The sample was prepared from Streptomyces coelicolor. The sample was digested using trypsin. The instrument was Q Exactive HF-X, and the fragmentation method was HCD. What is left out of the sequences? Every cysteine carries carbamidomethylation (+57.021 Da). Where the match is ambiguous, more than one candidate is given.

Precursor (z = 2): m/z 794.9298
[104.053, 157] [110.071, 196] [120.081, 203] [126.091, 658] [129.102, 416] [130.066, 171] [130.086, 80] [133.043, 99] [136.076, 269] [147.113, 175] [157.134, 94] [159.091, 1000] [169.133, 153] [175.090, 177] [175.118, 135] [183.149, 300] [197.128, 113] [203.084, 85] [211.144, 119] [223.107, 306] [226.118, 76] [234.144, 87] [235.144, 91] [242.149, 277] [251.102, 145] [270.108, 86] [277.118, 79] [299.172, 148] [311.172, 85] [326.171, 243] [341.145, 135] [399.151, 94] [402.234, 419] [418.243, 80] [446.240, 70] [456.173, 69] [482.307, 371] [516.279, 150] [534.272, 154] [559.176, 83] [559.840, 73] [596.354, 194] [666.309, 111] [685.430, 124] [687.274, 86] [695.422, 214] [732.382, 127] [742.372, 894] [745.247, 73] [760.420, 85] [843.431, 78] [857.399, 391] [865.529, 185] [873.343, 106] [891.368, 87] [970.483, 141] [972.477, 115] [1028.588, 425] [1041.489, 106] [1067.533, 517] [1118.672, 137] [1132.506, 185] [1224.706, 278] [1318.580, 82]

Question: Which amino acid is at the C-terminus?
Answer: Arginine (R)

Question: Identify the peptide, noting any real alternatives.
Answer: SYNPVYK(+42.01)VNPPLR
Assignment confidence: 99%

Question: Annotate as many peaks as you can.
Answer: imm. K(ac)-NH3 126.091; imm. Y 136.076; y1 175.118; a2 223.107; b2 251.102; y4 482.307; y5 596.354; y6 695.422; y7 865.529; y8 1028.588; y10 1224.706